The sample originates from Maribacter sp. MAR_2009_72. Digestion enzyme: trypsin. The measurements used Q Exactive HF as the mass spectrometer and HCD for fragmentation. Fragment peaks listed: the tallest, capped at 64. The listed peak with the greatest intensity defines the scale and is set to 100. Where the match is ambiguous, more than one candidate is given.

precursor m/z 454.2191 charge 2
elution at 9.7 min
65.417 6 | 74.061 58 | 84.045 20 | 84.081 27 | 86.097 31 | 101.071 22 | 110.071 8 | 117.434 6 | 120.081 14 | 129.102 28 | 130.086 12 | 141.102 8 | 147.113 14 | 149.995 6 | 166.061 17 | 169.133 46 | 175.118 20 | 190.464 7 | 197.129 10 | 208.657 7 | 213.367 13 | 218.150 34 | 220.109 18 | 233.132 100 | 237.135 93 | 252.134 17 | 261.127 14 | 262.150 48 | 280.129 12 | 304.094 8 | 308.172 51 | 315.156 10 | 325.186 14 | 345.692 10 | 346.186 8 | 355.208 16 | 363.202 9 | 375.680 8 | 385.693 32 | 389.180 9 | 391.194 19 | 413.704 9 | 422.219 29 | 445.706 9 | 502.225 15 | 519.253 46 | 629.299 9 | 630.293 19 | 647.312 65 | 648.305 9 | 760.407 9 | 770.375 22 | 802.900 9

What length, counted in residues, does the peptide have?
It contains 7 residues.

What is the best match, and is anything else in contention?
M[Oxidation]LQQESR (very high)

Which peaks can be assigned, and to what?
  84.045 Imm-E-18
  86.097 Imm-L/I
  101.071 Imm-Q
  175.118 y_1
  197.129 b_2-64
  233.132 a_2
  261.127 b_2
  262.150 y_2
  315.156 y_5-18^2
  325.186 b_3-64
  389.180 b_3
  391.194 y_3
  422.219 precursor-64^2
  445.706 precursor-17^2
  502.225 y_4-17
  519.253 y_4
  629.299 y_5-18
  630.293 y_5-17
  647.312 y_5

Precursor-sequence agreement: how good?
Theoretical m/z = 454.2187, thus error = +0.8 ppm.

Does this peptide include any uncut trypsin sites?
None present.